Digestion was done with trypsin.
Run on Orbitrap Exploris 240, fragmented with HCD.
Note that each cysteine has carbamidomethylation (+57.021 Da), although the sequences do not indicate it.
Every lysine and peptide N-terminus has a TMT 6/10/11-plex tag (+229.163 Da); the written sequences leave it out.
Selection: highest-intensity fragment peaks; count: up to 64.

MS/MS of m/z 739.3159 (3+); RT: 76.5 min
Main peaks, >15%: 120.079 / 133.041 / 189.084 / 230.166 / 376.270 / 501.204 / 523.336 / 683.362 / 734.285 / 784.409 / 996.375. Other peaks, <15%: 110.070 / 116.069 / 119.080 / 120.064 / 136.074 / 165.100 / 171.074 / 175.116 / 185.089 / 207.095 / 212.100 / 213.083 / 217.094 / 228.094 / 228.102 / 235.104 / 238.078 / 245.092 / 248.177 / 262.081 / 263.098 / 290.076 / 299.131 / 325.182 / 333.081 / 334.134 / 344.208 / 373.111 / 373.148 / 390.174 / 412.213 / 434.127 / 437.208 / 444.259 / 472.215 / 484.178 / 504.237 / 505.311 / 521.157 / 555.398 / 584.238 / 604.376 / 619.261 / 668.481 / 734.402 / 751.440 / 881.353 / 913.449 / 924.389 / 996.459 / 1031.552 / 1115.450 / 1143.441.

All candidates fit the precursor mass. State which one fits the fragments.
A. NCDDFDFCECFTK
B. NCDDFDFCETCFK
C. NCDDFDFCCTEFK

B; NCDDFDFCETCFK.

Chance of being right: 90%
What each peak is: 120.079 -> Imm-F, 996.375 -> b6, 734.285 -> b4, 376.270 -> y1, 523.336 -> y2, 230.166 -> intact tag, 683.362 -> y3, 133.041 -> Imm-C(cam), 784.409 -> y4, 619.261 -> b3, 1143.441 -> b7, 263.098 -> int DF, 913.449 -> y5, 881.353 -> b5, 235.104 -> int DF-CO, 344.208 -> b1, 1115.450 -> a7, 262.081 -> int TC, 290.076 -> int CE, 504.237 -> b2